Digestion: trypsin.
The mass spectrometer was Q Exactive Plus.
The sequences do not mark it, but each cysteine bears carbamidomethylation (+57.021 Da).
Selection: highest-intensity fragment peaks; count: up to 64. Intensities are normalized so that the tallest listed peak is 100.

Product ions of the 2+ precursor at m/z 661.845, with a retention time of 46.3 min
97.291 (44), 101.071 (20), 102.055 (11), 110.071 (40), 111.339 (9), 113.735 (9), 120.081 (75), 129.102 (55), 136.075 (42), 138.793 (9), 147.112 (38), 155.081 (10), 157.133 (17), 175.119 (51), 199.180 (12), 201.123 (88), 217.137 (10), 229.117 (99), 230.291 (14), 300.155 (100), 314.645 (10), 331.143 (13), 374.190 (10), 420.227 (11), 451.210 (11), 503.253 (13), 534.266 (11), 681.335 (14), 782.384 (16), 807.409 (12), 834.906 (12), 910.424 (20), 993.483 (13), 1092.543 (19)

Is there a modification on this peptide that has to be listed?
No, there is none to report.

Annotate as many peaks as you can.
147.112 → y1
420.227 → y3
534.266 → y4
681.335 → y5
782.384 → y6
229.117 → b2
300.155 → b3
129.102 → y1-H2O
503.253 → y8-H2O 2+
201.123 → a2
101.071 → immonium Q
120.081 → immonium F

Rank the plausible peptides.
DLALQTFNCLK 0.99

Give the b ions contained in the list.
b2 and b3.

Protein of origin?
DEAD box protein 1 (TGGT1_207430, S7VSK0), residues 288 to 298.